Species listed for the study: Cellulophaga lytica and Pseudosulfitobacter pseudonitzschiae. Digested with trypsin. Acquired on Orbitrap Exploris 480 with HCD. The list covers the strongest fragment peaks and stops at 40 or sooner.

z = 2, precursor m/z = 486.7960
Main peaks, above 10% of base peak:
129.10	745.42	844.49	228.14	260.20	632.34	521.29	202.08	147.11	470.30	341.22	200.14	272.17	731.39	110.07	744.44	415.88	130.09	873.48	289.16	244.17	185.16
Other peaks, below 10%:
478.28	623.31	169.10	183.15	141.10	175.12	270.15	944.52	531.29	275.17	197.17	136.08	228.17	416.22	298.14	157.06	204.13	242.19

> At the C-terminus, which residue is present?
Arginine, written R.

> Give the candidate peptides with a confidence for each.
KVLTIENR (0.99)

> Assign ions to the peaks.
y1 = 175.12, b2 = 228.17, y2 = 289.16, precursor-NH3 2+ = 478.28, y4 = 531.29, y5 = 632.34, y6 = 745.42, y7 = 844.49